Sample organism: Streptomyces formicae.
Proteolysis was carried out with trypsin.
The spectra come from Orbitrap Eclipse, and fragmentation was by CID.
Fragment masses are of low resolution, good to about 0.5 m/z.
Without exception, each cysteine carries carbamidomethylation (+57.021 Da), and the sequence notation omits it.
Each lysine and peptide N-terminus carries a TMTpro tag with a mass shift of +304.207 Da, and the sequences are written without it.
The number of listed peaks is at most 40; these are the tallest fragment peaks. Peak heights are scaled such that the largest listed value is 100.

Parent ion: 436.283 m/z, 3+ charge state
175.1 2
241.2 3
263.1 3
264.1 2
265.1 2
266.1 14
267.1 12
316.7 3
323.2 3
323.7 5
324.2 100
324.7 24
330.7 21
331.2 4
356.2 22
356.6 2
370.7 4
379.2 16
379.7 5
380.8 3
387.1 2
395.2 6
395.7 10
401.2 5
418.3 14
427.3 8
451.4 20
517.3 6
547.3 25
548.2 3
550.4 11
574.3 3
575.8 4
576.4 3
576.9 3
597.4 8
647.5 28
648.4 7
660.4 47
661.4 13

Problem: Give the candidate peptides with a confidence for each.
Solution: {"AGNLPVK": "95%"}

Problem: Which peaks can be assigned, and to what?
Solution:
* 324.2 = y3 2+
* 330.7 = b4 2+
* 379.2 = b5 2+
* 451.4 = y1
* 547.3 = b3
* 548.2 = b3 isotope
* 550.4 = y2
* 647.5 = y3
* 648.4 = y3 isotope
* 660.4 = b4
* 661.4 = b4 isotope